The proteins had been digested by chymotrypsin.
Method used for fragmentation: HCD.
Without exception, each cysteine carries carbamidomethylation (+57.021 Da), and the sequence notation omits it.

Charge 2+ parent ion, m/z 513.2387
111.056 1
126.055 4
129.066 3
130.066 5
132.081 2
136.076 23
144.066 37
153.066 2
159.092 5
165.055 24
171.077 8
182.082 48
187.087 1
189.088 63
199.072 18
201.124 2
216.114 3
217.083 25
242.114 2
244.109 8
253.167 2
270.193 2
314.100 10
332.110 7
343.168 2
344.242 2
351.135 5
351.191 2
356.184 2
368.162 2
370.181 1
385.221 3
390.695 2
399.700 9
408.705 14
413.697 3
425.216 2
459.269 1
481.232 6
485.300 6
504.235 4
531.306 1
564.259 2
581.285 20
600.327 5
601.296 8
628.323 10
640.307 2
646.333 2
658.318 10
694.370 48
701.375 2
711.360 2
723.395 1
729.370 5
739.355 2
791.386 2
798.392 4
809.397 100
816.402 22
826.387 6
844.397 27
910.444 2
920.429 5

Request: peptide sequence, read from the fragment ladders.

With m/z 513.2387 and charge 2+, the precursor has a neutral mass of 1024.463 Da.

y ladder, read from the C-terminal end, beginning with water plus a proton (19.018):
y1 182.082: +163.064 = Y
y2 368.162: +186.080 = W
y4 581.285: +213.123 = a gap (could be G + R, or N + V, in either order)
y5 694.370: +113.085 = L/I
y6 809.397: +115.027 = D
y7 910.444: +101.047 = T
Step from the final y ion to the whole peptide (MH+): 115.03 = D

The b series is read from the N-terminus and starts from a proton (1.007):
b2 217.083: +216.076 = a gap (could be D + T, or E + S, in either order)
b3 332.110: +115.027 = D
b5 601.296: +269.186 = a gap (could be L/I + R, in either order)
b6 658.318: +57.022 = G
b7 844.397: +186.079 = W
From the last b ion to the whole peptide (MH+ - H2O): 163.06 = Y

From b 601.296, y 581.285 and the neutral mass: 156.10 = R

This spectrum was matched to DTDLRGWY, which has a computed mass of 1024.461 Da. Caveat: nothing in these steps tells L from I.

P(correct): 99%
Peak identities: 136.076 -> Y immonium, 159.092 -> W immonium, 182.082 -> y1+, 189.088 -> a2+, 199.072 -> b2-H2O+, 216.114 -> int GW-CO, 217.083 -> b2+, 244.109 -> int GW, 270.193 -> int LR, 314.100 -> b3-H2O+, 332.110 -> b3+, 368.162 -> y2+, 385.221 -> int DLR, 413.697 -> b7-H2O++, 504.235 -> precursor-H2O++, 564.259 -> y4-NH3+, 581.285 -> y4+, 601.296 -> b5+, 640.307 -> b6-H2O+, 658.318 -> b6+, 694.370 -> y5+, 791.386 -> y6-H2O+, 809.397 -> y6+, 816.402 -> a7+, 826.387 -> b7-H2O+, 844.397 -> b7+, 910.444 -> y7+